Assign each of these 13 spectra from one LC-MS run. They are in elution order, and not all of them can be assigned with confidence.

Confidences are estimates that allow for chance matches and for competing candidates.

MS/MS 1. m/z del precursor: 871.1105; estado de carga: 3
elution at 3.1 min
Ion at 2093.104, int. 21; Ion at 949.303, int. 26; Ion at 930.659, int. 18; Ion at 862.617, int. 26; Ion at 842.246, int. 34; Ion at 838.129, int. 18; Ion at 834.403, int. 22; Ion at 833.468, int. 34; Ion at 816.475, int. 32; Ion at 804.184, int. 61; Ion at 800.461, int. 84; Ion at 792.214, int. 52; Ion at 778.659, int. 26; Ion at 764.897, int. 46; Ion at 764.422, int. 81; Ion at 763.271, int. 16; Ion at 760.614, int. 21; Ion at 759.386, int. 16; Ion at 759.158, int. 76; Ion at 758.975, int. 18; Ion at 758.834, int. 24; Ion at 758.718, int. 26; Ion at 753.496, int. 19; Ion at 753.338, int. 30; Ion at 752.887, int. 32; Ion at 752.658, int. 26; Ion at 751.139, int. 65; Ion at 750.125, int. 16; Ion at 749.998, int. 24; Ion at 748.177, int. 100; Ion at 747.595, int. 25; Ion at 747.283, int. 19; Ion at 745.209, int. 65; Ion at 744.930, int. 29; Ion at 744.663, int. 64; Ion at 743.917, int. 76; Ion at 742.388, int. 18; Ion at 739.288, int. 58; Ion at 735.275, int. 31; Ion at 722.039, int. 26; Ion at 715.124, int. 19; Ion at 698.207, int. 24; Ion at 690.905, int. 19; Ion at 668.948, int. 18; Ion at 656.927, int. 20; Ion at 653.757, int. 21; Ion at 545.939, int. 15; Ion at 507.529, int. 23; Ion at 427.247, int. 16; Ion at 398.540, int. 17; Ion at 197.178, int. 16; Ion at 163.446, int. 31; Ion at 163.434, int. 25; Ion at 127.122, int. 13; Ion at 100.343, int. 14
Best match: unknown

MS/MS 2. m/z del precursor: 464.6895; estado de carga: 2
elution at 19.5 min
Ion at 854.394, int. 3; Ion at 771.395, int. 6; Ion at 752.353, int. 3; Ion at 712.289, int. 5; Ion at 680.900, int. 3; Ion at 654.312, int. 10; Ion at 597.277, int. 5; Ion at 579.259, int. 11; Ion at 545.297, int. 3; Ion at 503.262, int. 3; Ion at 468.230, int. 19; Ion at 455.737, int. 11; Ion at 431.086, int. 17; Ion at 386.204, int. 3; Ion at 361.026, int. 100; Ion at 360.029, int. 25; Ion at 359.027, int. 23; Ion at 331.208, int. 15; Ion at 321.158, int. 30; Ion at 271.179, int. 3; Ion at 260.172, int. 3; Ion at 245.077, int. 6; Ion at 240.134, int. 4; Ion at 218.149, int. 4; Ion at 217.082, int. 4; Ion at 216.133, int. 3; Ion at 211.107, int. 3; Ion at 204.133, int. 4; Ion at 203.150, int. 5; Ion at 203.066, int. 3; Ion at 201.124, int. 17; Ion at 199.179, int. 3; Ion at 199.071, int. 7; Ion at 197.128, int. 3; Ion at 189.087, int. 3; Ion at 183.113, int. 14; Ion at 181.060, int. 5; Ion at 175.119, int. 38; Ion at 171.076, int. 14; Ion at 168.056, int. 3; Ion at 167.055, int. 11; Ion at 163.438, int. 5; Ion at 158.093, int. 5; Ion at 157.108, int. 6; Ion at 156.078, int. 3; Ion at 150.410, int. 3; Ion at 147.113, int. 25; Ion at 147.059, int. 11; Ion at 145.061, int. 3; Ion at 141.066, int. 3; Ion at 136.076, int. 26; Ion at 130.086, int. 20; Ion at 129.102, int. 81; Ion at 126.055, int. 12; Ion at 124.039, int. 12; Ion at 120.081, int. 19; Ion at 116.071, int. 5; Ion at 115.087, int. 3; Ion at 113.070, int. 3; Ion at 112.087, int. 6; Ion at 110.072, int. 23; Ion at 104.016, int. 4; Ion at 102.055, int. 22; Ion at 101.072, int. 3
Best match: ESDEFC[+71.0371]K (confidence 90%)
Peak annotations:
* 102.055 = a_1
* 120.081 = imm F
* 129.102 = y_1-18
* 130.086 = y_1-17
* 147.113 = y_1
* 189.087 = a_2
* 199.071 = b_2-18
* 217.082 = b_2
* 321.158 = y_2
* 468.230 = y_3
* 579.259 = y_4-18
* 597.277 = y_4
* 712.289 = y_5

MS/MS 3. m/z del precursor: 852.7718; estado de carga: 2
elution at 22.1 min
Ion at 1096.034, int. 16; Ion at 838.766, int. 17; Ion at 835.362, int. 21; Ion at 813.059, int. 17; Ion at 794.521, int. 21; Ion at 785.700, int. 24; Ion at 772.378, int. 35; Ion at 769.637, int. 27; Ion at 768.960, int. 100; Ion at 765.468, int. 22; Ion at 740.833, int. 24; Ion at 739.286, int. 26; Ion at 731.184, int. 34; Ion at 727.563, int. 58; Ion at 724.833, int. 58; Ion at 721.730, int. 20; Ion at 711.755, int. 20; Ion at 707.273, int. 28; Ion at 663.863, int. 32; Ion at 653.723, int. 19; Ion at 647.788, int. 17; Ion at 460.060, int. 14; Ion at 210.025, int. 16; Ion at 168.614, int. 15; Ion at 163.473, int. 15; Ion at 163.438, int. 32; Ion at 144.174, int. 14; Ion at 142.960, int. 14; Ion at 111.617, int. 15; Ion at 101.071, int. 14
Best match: no reliable match

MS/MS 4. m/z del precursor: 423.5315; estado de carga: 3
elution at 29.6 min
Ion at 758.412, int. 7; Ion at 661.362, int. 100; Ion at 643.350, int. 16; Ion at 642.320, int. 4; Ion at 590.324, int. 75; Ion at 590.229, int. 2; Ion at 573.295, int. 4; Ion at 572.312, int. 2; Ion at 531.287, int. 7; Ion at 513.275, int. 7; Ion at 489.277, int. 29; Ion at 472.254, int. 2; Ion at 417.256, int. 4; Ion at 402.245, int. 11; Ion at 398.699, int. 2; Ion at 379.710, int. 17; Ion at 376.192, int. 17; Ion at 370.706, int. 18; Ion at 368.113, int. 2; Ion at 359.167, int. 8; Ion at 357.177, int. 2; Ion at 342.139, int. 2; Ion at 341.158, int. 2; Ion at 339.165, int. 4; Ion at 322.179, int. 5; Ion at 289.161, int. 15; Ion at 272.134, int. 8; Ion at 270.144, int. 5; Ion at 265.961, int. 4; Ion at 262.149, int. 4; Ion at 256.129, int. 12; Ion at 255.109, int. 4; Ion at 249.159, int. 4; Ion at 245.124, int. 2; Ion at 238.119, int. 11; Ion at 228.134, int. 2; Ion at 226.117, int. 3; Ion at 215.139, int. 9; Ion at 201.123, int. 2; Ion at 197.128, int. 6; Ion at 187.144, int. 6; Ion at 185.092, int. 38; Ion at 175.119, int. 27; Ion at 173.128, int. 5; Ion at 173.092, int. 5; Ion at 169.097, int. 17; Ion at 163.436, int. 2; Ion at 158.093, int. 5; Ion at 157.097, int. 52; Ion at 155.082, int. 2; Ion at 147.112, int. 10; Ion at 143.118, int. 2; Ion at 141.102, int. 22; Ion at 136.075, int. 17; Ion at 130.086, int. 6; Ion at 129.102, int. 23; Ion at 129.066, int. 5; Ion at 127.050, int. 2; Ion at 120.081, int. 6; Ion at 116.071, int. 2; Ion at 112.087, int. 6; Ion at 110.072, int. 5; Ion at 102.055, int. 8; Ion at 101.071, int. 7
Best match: no confident match

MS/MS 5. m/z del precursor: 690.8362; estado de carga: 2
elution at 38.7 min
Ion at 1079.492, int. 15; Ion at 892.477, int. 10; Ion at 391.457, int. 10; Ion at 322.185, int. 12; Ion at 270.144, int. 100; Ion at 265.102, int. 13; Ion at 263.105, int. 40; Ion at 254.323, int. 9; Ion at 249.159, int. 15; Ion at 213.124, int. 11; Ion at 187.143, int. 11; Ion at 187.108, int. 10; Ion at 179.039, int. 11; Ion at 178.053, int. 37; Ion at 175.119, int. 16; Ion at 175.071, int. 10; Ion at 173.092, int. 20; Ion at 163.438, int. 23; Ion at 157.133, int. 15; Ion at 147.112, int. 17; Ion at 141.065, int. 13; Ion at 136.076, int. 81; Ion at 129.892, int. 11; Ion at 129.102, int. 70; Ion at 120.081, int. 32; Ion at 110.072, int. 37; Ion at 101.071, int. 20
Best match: not identified

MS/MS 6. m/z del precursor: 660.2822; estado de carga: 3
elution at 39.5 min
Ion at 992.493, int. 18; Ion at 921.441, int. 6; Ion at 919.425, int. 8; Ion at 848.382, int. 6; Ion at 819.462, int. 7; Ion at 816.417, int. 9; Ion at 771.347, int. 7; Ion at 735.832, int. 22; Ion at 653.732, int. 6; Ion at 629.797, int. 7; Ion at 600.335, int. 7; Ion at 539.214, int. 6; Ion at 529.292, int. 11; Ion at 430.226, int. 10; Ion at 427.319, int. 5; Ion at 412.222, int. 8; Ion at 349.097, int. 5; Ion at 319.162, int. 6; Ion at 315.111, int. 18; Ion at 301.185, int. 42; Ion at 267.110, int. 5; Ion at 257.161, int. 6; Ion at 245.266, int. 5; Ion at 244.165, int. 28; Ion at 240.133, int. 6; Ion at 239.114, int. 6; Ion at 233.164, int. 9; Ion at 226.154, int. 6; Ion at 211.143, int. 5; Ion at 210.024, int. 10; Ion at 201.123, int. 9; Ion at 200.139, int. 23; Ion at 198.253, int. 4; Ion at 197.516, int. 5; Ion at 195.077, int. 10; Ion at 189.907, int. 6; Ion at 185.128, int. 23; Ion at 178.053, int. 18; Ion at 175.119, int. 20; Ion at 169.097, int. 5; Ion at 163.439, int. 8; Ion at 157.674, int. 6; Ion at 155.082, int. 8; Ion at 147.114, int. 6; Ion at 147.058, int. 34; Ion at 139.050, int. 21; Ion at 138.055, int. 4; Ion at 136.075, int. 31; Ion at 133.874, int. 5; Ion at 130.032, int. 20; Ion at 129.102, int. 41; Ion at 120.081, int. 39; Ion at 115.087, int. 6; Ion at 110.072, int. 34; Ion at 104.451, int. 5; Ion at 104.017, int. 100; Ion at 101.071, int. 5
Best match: not identified

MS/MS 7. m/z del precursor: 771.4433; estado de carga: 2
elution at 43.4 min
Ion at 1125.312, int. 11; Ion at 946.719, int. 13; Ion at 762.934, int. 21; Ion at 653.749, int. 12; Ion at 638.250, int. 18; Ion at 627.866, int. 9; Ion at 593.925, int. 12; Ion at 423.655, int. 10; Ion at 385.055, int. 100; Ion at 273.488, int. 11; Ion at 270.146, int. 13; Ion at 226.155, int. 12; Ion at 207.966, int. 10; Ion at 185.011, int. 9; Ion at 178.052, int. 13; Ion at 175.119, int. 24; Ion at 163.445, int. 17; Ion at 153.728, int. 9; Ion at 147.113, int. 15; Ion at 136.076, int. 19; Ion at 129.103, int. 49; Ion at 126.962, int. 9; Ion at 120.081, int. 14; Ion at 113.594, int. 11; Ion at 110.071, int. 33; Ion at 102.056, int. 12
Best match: unknown

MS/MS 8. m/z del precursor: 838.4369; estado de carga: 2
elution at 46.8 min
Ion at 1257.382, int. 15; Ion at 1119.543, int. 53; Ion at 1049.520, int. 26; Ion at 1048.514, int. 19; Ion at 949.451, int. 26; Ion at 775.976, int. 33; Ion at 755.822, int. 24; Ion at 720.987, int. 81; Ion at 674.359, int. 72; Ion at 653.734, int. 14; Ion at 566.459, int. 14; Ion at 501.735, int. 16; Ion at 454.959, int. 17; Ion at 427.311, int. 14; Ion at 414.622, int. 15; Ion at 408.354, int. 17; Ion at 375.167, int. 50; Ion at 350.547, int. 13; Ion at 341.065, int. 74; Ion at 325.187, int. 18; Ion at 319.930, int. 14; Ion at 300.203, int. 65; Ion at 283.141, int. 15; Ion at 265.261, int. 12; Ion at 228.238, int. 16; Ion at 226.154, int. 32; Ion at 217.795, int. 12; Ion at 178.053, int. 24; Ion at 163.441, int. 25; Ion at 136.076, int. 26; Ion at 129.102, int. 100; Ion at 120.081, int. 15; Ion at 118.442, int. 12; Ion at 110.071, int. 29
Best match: no peptide assigned

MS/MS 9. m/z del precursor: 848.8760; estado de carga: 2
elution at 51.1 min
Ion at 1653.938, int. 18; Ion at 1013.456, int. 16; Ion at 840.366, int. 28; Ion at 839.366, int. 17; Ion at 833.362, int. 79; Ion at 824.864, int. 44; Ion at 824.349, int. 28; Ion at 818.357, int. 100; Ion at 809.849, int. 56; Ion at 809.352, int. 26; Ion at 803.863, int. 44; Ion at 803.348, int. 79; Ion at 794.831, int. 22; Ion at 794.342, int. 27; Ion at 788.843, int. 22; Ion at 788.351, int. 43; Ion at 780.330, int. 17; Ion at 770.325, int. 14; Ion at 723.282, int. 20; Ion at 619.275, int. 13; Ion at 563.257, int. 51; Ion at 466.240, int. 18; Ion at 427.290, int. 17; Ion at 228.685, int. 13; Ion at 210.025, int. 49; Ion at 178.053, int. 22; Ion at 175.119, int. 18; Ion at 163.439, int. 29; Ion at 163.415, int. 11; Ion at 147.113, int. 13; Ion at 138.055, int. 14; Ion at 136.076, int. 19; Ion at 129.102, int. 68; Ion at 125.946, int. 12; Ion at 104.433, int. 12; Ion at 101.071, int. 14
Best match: none found

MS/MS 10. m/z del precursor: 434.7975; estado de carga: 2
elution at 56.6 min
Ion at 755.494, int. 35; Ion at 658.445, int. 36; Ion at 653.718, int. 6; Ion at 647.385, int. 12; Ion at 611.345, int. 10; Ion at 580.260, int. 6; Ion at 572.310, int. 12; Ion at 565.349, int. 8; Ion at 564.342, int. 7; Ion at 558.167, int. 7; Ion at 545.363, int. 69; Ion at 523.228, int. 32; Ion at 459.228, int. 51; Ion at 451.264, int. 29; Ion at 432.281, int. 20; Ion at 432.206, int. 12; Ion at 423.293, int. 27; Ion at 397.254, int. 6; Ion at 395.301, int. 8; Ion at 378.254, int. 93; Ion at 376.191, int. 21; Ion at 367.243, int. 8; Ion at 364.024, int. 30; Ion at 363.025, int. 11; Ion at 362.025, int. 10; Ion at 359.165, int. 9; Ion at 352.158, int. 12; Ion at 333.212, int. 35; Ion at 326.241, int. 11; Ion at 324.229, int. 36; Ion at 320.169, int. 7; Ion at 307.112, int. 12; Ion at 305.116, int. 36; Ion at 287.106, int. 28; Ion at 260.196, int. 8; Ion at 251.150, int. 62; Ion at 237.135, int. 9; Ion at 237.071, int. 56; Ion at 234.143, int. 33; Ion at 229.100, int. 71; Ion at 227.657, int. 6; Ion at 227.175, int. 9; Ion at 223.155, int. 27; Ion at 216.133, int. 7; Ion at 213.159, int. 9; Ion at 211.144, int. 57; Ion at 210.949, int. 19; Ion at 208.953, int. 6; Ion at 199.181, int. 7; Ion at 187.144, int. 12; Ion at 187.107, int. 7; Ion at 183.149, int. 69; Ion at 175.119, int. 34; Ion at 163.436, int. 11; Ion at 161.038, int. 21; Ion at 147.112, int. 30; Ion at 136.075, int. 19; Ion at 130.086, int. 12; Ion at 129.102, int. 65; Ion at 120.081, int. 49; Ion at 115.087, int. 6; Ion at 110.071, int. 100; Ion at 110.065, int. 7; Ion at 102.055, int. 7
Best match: LLPSVVLK (confidence 45%)
Peak annotations:
* 129.102 = y_1-18
* 130.086 = y_1-17
* 147.112 = y_1
* 199.181 = a_2
* 227.175 = b_2
* 260.196 = y_2
* 324.229 = b_3
* 378.254 = y_7^2+
* 545.363 = y_5
* 755.494 = y_7

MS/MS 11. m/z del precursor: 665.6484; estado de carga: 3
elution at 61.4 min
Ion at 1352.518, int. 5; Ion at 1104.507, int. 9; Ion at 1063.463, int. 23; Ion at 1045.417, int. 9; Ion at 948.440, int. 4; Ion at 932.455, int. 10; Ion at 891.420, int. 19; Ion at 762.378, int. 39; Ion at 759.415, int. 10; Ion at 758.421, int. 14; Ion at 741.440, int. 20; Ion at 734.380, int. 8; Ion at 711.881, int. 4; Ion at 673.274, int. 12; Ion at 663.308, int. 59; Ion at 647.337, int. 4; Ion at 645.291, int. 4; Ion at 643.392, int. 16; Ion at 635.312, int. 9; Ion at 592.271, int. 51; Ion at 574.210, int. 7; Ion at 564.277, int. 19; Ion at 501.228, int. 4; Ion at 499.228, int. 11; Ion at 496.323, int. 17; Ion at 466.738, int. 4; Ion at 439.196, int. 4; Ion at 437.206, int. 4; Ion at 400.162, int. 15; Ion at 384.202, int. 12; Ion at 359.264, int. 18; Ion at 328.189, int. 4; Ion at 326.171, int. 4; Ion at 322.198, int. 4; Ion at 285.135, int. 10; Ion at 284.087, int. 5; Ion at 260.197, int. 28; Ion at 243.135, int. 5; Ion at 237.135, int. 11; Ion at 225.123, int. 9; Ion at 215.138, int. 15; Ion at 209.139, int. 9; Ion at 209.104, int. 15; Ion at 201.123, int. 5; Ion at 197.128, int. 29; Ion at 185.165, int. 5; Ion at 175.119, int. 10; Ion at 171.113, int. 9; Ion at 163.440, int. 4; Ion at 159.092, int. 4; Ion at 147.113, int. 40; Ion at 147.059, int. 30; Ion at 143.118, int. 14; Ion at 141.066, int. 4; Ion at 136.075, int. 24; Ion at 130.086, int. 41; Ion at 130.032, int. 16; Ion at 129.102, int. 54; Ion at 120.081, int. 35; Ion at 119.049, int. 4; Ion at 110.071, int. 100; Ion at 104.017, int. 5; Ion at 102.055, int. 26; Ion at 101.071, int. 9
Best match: [-17.0265]-QLTEHAVEGDC[+71.0371]DFHVLK (confidence 90%)
Peak annotations:
* 101.071 = imm Q
* 102.055 = imm E
* 110.071 = imm H
* 120.081 = imm F
* 129.102 = y_1-18
* 130.086 = y_1-17
* 143.118 = int AV-28
* 147.113 = y_1
* 171.113 = int AV
* 197.128 = a_2
* 209.104 = int HA
* 209.139 = int HV-28
* 215.138 = int LT
* 225.123 = b_2
* 237.135 = int HV
* 260.197 = y_2
* 285.135 = int FH
* 322.198 = y_5^2+
* 326.171 = b_3
* 359.264 = y_3
* 384.202 = int FHV
* 400.162 = int DFH
* 437.206 = b_4-18
* 439.196 = int TEHA
* 466.738 = y_7^2+
* 496.323 = y_4
* 499.228 = int DFHV
* 564.277 = a_5
* 574.210 = int C[+71.0371]DFH
* 592.271 = b_5
* 635.312 = a_6
* 643.392 = y_5
* 645.291 = b_6-18
* 663.308 = b_6
* 734.380 = a_7
* 758.421 = y_6
* 762.378 = b_7
* 891.420 = b_8
* 932.455 = y_7
* 948.440 = b_9
* 1063.463 = b_10
* 1104.507 = y_9

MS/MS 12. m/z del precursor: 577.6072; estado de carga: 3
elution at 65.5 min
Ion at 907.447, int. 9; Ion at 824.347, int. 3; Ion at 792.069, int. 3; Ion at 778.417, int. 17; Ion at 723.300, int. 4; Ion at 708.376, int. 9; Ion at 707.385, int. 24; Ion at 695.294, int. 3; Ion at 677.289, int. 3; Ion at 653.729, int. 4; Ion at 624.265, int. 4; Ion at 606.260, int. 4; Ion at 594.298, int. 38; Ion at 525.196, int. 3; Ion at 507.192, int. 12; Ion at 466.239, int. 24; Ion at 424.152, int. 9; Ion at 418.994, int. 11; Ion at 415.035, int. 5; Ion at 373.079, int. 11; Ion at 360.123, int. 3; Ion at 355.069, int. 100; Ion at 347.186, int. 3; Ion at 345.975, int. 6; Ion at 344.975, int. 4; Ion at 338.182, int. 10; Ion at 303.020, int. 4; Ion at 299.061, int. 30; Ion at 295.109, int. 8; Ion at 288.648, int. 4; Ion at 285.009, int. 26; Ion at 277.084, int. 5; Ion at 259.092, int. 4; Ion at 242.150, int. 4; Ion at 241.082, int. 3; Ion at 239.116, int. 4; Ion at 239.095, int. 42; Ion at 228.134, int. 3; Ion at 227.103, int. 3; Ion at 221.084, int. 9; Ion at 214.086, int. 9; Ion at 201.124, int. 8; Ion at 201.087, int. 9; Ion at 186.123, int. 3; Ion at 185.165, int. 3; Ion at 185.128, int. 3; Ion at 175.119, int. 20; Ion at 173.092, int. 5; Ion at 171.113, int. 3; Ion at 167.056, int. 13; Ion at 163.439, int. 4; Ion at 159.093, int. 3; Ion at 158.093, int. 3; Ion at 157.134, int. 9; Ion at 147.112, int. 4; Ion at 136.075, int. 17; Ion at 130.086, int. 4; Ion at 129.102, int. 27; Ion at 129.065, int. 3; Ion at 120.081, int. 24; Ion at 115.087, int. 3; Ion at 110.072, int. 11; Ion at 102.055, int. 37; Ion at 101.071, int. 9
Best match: FM(+15.99)ETVAEEALQQYR (confidence 99%)
Intensity explained: 40%
Peak annotations:
* 101.071 = imm Q
* 102.055 = imm E
* 120.081 = imm F
* 136.075 = imm Y
* 158.093 = y_1-17
* 175.119 = y_1
* 295.109 = b_2
* 338.182 = y_2
* 424.152 = b_3
* 466.239 = y_3
* 507.192 = b_4-18
* 525.196 = b_4
* 594.298 = y_4
* 606.260 = b_5-18
* 624.265 = b_5
* 677.289 = b_6-18
* 695.294 = b_6
* 707.385 = y_5
* 778.417 = y_6
* 824.347 = b_7
* 907.447 = y_7

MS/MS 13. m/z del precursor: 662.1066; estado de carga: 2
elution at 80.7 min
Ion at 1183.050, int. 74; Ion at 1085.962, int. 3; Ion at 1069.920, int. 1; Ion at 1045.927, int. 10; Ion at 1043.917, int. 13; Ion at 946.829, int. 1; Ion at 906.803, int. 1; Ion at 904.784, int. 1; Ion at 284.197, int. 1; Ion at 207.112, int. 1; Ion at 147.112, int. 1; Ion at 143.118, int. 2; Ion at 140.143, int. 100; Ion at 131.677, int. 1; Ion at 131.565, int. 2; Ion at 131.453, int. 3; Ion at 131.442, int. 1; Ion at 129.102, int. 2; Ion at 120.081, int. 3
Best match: unidentified

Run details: Biological source: Sus scrofa domesticus. Recorded for this sample: strain: primary endometrial cells; material: extracellular vesicles from cell culture medium; medium: DMEM without fetal bovine serum. The digest was prepared with trypsin. Instrument used: Q Exactive.